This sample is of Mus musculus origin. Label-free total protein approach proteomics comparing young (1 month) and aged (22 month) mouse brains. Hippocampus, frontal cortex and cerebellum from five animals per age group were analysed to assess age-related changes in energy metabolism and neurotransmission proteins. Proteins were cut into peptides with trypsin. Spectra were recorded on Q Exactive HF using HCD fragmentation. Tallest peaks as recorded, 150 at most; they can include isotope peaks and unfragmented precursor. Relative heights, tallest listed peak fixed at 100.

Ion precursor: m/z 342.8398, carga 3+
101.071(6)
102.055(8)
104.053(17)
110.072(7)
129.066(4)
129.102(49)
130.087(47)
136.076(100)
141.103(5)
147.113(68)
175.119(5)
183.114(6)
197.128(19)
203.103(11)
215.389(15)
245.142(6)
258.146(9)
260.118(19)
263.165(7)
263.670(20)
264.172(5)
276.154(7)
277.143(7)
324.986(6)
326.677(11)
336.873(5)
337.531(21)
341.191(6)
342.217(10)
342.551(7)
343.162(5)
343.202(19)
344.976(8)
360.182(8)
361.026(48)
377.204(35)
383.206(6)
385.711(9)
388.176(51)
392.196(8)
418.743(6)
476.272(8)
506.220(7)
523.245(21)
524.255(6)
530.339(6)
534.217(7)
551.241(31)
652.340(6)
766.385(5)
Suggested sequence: RCQYVTEK
Match probability: 99%
Elemental formula: C43H71N13O14S; Share of listed intensity explained: 58%; Observed mass: 1025.498 Da
Peaks accounted for: 136.076 imm Y; 147.113 y1; 388.176 b3; 129.102 y1-H2O; 130.087 y1-NH3; 377.204 y3; 551.241 b4; 523.245 a4; 260.118 b2; 258.146 y2-H2O; 360.182 a3; 102.055 imm E; 476.272 y4; 276.154 y2; 534.217 b4-NH3; 101.071 imm Q